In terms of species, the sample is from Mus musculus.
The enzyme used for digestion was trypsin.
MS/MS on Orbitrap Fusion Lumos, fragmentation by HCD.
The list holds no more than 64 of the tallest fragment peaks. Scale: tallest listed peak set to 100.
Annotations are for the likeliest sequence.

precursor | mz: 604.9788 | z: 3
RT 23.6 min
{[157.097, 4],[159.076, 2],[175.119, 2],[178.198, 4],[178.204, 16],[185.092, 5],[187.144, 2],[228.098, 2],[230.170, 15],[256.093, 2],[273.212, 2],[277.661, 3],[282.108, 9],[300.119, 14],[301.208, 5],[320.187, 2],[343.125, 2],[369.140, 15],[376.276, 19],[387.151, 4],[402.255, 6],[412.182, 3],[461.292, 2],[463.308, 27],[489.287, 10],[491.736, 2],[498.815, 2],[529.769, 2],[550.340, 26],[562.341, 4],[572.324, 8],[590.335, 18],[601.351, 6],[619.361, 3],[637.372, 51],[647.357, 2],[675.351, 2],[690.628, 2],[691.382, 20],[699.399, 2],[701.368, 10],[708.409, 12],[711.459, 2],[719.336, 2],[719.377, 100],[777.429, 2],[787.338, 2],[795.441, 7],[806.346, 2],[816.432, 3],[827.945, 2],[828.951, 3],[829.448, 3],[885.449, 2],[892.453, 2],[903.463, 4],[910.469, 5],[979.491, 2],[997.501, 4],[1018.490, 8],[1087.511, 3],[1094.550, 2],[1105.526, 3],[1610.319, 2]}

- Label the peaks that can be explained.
  - y1, 376.276
- y2, 463.308
- y3, 550.340
- y4, 637.372
- y5, 708.409
- y6, 795.441
- y7, 910.469
- y8, 997.501
- y9, 1094.550
- b1, 301.208
- b2, 402.255
- b3, 489.287
- b4, 590.335
- b5, 719.377
- b6, 816.432
- b7, 903.463
- b8, 1018.490
- b9, 1105.526
- y4-H2O, 619.361
- y5-NH3, 691.382
- y6-H2O, 777.429
- y7-H2O, 892.453
- y8-H2O, 979.491
- b4-H2O, 572.324
- b5-H2O, 701.368
- b7-H2O, 885.449
- b9-H2O, 1087.511
- a1, 273.212
- a3, 461.292
- a4, 562.341
- internal-PS-CO, 157.097
- internal-SA, 159.076
- internal-PS, 185.092
- internal-PSN[+0.9840]-H2O, 282.108
- internal-PSN[+0.9840], 300.119
- internal-PSN[+0.9840]S, 387.151
- tag ion, 230.170

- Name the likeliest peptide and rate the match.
  [+229.1629]-ATSTEPSN[+0.9840]SASSSK[+229.1629]
Conf.: secure
Close rivals: n/a

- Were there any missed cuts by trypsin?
  The peptide contains none.

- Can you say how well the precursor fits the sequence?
  Expected m/z 604.9791; deviation -0.5 ppm.